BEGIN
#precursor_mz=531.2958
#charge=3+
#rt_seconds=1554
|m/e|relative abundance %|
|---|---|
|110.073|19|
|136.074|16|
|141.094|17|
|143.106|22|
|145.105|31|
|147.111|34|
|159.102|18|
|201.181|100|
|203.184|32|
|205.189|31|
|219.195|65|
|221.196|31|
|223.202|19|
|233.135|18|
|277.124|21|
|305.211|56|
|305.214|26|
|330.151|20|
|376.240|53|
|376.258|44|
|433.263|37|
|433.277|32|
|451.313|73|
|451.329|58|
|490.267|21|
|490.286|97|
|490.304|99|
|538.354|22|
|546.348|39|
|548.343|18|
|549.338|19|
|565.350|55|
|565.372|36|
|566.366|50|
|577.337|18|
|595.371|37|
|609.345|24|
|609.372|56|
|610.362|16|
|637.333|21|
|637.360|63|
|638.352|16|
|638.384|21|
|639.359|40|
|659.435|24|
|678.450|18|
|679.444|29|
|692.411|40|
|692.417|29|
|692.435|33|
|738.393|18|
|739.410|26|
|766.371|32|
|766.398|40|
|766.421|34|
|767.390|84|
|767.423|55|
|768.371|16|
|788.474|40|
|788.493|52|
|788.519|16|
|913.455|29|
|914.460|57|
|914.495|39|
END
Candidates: not identified

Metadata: Sample: Arachis hypogaea. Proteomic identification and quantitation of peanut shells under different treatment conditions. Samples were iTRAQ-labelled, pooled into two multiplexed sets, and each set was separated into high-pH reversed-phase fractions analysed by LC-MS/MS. Sample details: run type: fraction series; material: shell; extract: high-pH reversed-phase peptide fraction; itraq channels: mixed treatment conditions. Proteins were proteolysed with trypsin. Acquisition was done on TripleTOF 5600.